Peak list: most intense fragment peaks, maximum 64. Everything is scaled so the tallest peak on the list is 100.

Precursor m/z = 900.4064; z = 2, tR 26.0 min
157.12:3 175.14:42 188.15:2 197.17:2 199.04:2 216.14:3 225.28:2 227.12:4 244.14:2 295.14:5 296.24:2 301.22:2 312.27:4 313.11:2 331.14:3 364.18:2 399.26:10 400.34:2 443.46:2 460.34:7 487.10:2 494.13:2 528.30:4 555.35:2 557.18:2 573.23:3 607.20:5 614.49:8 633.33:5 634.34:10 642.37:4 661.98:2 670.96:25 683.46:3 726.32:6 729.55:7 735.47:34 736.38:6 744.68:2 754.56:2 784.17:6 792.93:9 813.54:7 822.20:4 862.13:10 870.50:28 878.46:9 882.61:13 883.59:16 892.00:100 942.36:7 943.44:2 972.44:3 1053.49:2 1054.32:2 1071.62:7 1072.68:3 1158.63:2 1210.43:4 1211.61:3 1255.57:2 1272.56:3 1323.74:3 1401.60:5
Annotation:
175.14: y1
312.27: y2
399.26: y3
528.30: y4
642.37: y5
942.36: y7
1071.62: y8
614.49: y9^2
670.96: y10^2
735.47: y11^2
792.93: y12^2
216.14: b2
331.14: b3
460.34: b4
573.23: b5
729.55: b6
972.44: b8
1158.63: b9
1272.56: b10
1401.60: b11
157.12: y1-18
295.14: y2-17
1053.49: y8-18
1323.74: y10-17
199.04: b2-17
555.35: b5-18
1255.57: b10-17
188.15: a2
400.34: y3 M+1
943.44: y7 M+1
1072.68: y8 M+1
Peptide matches:
- NTDELRENWNESHR	99%
PTMs: none
Theoretical neutral mass: 1798.7983 Da
Error: -0.0 ppm
Share of listed intensity explained: 44%
Backbone bonds with an ion: 12 of 13
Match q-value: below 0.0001
From protein: Glycerol kinase (glpK, I7FVN6)
Protein positions: 461-474
Taxon: Mycolicibacterium smegmatis
Measured neutral mass: 1798.798 Da
Residues whose order the peaks leave open: N1-T2

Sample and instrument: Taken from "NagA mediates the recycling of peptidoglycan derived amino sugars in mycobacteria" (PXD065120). Origin (species): Mycolicibacterium smegmatis. Digested with trypsin. MS/MS acquired on Orbitrap Fusion. Fragments were measured at unit resolution, so match them within 0.5 m/z.